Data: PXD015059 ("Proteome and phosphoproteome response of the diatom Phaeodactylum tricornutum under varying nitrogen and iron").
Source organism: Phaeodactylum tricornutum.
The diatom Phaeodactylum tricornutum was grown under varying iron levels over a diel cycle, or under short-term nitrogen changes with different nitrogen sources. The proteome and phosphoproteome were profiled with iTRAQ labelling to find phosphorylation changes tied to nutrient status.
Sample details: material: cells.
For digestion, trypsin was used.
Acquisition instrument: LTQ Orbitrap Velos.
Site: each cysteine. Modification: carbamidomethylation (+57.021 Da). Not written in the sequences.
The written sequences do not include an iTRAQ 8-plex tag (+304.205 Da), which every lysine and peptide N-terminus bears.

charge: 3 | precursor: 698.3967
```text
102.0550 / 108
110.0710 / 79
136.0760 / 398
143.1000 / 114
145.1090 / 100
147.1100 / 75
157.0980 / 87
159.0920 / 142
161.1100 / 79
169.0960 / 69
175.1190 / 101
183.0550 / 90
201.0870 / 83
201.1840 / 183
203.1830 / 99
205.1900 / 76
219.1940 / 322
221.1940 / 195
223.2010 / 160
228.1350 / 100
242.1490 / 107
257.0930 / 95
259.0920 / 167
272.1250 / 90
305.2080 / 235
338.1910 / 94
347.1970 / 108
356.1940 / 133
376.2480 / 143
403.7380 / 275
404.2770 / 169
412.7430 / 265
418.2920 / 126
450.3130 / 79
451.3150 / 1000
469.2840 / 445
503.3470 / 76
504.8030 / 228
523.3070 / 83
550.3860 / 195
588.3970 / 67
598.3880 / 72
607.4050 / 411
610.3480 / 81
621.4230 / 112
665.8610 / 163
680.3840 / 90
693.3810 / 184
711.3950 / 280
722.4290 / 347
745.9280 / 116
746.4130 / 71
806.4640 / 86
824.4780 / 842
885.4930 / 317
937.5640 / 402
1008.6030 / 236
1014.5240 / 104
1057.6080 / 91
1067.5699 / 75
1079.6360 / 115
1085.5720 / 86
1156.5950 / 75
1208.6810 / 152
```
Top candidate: AFSTLIAAEYN[Deamidated]GVK, probability 99%
Mods: deamidation on N11 | Formula: C82[13C]14H153N21[15N]2O28 | Calculated monoisotopic mass: 2092.1666 Da | Precursor error: +0.8 ppm | Share of listed intensity explained: 51% | Bond coverage: 12 of 13 | Source protein: GST N-terminal domain-containing protein (PTTT1_LOCUS47214, A0A8J9SF79) | Organism: Phaeodactylum tricornutum | Measured neutral mass: 2092.168 Da
Marked peaks: 451.3150 y1, 550.3860 y2, 607.4050 y3, 722.4290 y4, 885.4930 y5, 1014.5240 y6, 1085.5720 y7, 376.2480 b1, 610.3480 b3, 711.3950 b4, 824.4780 b5, 937.5640 b6, 1008.6030 b7, 1079.6360 b8, 1208.6810 b9, 1067.5699 y7-18, 693.3810 b4-18, 806.4640 b5-18, 157.0980 int. GV, 201.0870 int. AE, 272.1250 int. AAE, 102.0550 Imm-E, 136.0760 Imm-Y